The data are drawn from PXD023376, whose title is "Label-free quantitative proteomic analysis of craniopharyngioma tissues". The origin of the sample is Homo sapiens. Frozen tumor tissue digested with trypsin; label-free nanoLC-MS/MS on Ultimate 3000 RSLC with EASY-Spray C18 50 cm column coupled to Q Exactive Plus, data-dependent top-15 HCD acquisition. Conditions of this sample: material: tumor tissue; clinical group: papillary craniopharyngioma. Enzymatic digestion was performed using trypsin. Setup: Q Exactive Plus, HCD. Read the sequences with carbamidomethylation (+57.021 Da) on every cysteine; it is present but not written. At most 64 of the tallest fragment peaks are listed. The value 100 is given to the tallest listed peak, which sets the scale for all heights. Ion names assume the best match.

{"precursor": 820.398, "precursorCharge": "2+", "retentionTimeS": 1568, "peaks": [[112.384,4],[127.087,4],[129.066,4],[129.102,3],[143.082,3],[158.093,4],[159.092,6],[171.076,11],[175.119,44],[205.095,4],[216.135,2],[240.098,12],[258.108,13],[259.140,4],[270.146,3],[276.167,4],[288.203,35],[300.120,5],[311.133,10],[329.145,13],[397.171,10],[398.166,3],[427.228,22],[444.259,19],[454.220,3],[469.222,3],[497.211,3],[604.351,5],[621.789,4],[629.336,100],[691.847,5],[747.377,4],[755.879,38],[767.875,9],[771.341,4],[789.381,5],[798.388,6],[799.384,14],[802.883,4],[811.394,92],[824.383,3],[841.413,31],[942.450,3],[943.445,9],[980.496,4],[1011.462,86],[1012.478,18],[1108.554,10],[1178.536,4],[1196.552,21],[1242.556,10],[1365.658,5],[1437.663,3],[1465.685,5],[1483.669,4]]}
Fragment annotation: 175.119 (y1) | 276.167 (y2) | 444.259 (y4) | 629.336 (y6) | 841.413 (y8) | 691.847 (y12^2) | 755.879 (y13^2) | 258.108 (b2) | 329.145 (b3) | 799.384 (b6) | 1011.462 (b8) | 1196.552 (b10) | 1465.685 (b13) | 158.093 (y1-NH3) | 259.140 (y2-NH3) | 427.228 (y4-NH3) | 824.383 (y8-NH3) | 980.496 (y9-NH3) | 1108.554 (y10-NH3) | 1365.658 (y12-NH3) | 240.098 (b2-H2O) | 311.133 (b3-H2O) | 497.211 (b4-H2O) | 1178.536 (b10-H2O) | 811.394 (precursor-H2O^2) | 270.146 (internal PAT) | 398.166 (internal PDGQ) | 159.092 (Imm-W)
Best match: EQAWQRPDGQPATR - 99%
Mods: none | Intensity explained: 77% | Backbone bonds with an ion: 8 of 13 | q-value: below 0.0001 | Source protein: Basement membrane-specific heparan sulfate proteoglycan core protein (HSPG2, P98160) | Position in protein: 1061-1074 | Neutral mass: 1638.781 Da | Stretches of unproven order: W4-R6, P7-D8, G9-Q10, P11-A12